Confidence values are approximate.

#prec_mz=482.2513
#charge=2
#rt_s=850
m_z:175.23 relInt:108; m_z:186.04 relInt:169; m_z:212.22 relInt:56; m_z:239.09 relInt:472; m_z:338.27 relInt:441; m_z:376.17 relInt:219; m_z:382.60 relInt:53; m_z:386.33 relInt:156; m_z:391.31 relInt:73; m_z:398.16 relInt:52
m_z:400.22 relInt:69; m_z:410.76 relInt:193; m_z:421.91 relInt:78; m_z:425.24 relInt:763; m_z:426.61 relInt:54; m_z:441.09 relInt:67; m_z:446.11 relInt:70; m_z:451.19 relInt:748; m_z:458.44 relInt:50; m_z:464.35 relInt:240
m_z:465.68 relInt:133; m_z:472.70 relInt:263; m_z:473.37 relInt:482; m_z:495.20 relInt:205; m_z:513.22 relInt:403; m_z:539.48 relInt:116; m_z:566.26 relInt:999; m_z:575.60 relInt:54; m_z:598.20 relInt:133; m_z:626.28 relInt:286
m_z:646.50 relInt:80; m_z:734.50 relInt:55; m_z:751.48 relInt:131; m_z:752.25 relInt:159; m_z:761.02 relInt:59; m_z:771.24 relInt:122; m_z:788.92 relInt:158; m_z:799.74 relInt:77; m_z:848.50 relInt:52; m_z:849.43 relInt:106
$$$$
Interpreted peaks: 175.23 -> y1 +R, 338.27 -> y2 +Y, 451.19 -> y3 +I, 566.26 -> y4 +D, 751.48 -> y6 +GK, 376.17 -> y6++, 398.16 -> b4, 513.22 -> b5 +D, 626.28 -> b6 +I, 734.50 -> y6-NH3, 495.20 -> b5-H2O, 771.24 -> b7-H2O, 598.20 -> a6, 473.37 -> parent-H2O++
Shortlist:
1) [Gln->pyro-Glu]-QTGKDIYR (very strong)
Molecular formula: C42H66N12O14 | Matched intensity: 53% | Cleavages seen: 5 of 7 | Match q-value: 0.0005 | From protein: Amino acid ABC transporter substrate-binding protein (PAAT family) (C8U37_101158, A0A2T5IR90) | Protein's organism: Trichococcus patagoniensis

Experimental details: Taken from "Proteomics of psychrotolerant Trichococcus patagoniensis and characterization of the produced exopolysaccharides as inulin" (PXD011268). Species of origin: Trichococcus patagoniensis. Sample conditions: strain: DSM 18806T; material: cells; treatment: growth at 30 °C; extract: French press lysate, in-gel tryptic digest; fraction: gel slice c. Proteins were proteolysed with trypsin. Fragmentation was carried out by CID, with LTQ Orbitrap as the instrument. MS2 resolution: low (0.5 m/z tolerance).